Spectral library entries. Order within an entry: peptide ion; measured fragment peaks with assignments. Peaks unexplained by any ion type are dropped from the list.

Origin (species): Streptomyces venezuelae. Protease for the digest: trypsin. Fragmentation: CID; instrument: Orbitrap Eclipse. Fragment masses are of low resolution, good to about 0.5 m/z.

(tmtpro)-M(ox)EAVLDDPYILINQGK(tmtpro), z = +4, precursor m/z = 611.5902
326.7; 40 <b3^2>
433.3; 12 <y1-H2O>
489.0; 30 <y6^2>
490.4; 13 <y2-H2O or b6^2>
508.4; 41 <y2>
509.4; 6 <y2+i>
545.4; 4 <y7^2>
548.0; 14 <b7^2>
581.3; 17 <b2>
582.4; 4 <b2+i>
596.4; 6 <b8^2>
636.5; 6 <y3>
652.4; 32 <b3>
653.3; 10 <b3+i>
675.6; 55 <y9^2>
678.0; 4 <b9^2>
725.4; 4 <b10-H2O^2>
733.2; 43 <y10^2>
734.6; 18 <b10^2>
750.5; 12 <y4>
751.4; 67 <b4>
752.5; 19 <b4+i>
790.8; 100 <y11^2 or b11^2>
847.3; 96 <y12^2>
864.6; 3 <b5>
896.8; 31 <y13^2>
1094.7; 5 <b7>
Confidence in the match: 0.99

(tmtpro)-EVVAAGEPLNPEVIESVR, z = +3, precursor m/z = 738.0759
361.2; 5 <y3>
416.3; 14 <y7^2 or b6^2>
464.9; 7 <y8^2>
480.8; 14 <b7^2>
490.4; 8 <y4>
521.9; 5 <y9^2>
533.5; 3 <b2>
585.9; 6 <b9^2>
603.4; 10 <y5>
627.0; 100 <y11^2>
632.5; 12 <b3>
702.4; 5 <y6>
703.5; 16 <b4>
719.8; 5 <y13^2>
755.6; 4 <y14^2>
774.6; 16 <b5>
805.5; 13 <b13^2>
831.6; 8 <y7 or b6>
862.1; 9 <b14^2>
926.8; 3 <b15^2>
928.6; 41 <y8>
929.6; 7 <y8+i>
960.6; 81 <b7>
961.6; 10 <b7+i>
1042.7; 14 <y9>
1043.7; 3 <y9+i>
1155.7; 2 <y10>
1170.7; 2 <b9>
1235.7; 3 <y11-NH3>
1252.8; 35 <y11>
1253.8; 7 <y11+i>
1284.8; 8 <b10>
1285.8; 2 <b10+i>
1438.8; 2 <y13>
Confidence in the match: 0.99

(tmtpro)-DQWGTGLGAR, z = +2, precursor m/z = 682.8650
286.2; 4 <y3-NH3>
420.3; 58 <b1>
456.3; 3 <y5-NH3>
548.4; 13 <b2>
631.3; 14 <y7>
674.0; 56 <precursor-H2O^2>
706.5; 3 <a3>
734.5; 13 <b3>
791.5; 6 <b4>
817.6; 11 <y8>
874.6; 3 <b5-H2O>
892.5; 9 <b5>
927.5; 5 <y9-H2O>
928.5; 11 <y9-NH3>
945.6; 100 <y9>
946.7; 3 <y9+i>
949.6; 7 <b6>
1062.6; 15 <b7>
1119.6; 4 <b8>
1190.7; 17 <b9>
1191.6; 6 <b9+i>
Confidence in the match: 0.99

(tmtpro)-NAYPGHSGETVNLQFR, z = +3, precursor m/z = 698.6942
472.9; 53 <b6^2>
490.3; 16 <b2>
516.4; 67 <b7^2>
535.8; 10 <b8-H2O^2 or y14^3>
545.0; 7 <b8^2>
600.5; 15 <b9-H2O^2>
609.5; 34 <b9^2>
625.4; 6 <a3>
635.5; 16 <y11-H2O^2 or b3-H2O>
644.4; 24 <y11^2>
651.0; 16 <b10-H2O^2>
653.5; 85 <b3>
654.5; 19 <b3+i>
659.9; 8 <b10^2>
677.6; 25 <y5>
678.5; 7 <y5+i>
692.9; 100 <precursor-H2O^3>
709.4; 6 <b11^2>
721.7; 60 <y13^2>
766.7; 18 <b12^2>
776.6; 6 <y6>
794.0; 6 <y14-H2O^2>
807.5; 27 <b5>
808.5; 7 <b5+i>
823.3; 10 <b13^2>
877.6; 28 <y7>
878.5; 15 <y7+i>
960.8; 9 <b15^2>
1006.6; 8 <y8>
1063.6; 34 <y9>
1064.6; 25 <y9+i>
1150.7; 42 <y10>
1151.7; 34 <y10+i>
Confidence in the match: 0.99

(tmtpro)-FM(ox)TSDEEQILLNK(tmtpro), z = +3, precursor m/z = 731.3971
451.3; 25 <y1>
547.4; 5 <y2-H2O>
548.5; 13 <y2-NH3>
565.4; 61 <y2>
566.4; 4 <y2+i>
580.8; 16 <b7^2>
644.9; 32 <b8^2>
661.5; 8 <y3-NH3>
678.5; 30 <y3>
700.6; 8 <b3>
701.5; 90 <b9^2>
757.9; 100 <b10^2>
791.6; 18 <y4>
792.5; 4 <y4+i>
814.5; 78 <b11^2>
1160.7; 4 <b7>
1288.7; 6 <b8>
1401.7; 6 <b9>
Confidence in the match: 0.99

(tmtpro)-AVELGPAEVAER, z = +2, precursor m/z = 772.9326
348.4; 13 <a1>
376.2; 52 <b1>
474.4; 38 <y4>
475.4; 33 <b2>
603.3; 9 <y5>
604.4; 87 <b3>
605.4; 12 <b3+i>
689.5; 6 <a4>
717.5; 66 <b4>
746.7; 7 <a5>
764.0; 50 <precursor-H2O^2>
828.6; 80 <y8>
829.4; 6 <y8+i>
941.6; 83 <y9>
1052.6; 7 <y10-H2O>
1070.6; 70 <y10>
1169.7; 100 <y11>
1370.8; 51 <b11>
Confidence in the match: 0.99